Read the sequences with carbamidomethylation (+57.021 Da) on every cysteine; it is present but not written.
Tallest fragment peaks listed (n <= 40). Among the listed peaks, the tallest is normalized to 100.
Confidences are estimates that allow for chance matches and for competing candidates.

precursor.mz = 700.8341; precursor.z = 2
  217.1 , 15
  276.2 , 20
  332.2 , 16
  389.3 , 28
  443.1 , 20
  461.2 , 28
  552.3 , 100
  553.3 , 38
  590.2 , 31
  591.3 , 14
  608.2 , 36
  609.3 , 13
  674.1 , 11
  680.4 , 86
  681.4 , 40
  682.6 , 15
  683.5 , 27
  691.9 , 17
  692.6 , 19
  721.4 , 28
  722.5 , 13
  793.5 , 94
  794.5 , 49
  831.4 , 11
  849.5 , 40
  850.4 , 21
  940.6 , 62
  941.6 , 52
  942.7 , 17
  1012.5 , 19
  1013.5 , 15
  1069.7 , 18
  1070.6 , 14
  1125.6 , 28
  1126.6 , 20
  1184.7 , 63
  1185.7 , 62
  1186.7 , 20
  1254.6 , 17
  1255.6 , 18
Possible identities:
* SEDEFLQYIEK, probability 0.99
PTMs: none
Share of listed intensity explained: 77%
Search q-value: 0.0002
Protein's organism: Chlamydomonas reinhardtii
Measured neutral mass: 1399.654 Da
What each peak is: b2 (217.1), y2 (276.2), b3 (332.2), y3 (389.3), b4-H2O (443.1), b4 (461.2), y4 (552.3), y4 13C (553.3), b5 (608.2), b5 13C (609.3), y5 (680.4), y5 13C (681.4), p-H2O²⁺ (691.9), b6 (721.4), b6 13C (722.5), y6 (793.5), y6 13C (794.5), b7-H2O (831.4), b7 (849.5), b7 13C (850.4), y7 (940.6), b8 (1012.5), b8 13C (1013.5), y8 (1069.7), y8 13C (1070.6), b9 (1125.6), b9 13C (1126.6), y9 (1184.7), b10 (1254.6)

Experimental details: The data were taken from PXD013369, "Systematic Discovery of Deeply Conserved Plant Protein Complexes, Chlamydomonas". The sample was taken from Chlamydomonas reinhardtii. The enzyme used for digestion was trypsin. Expect fragment mass errors of up to 0.5 m/z.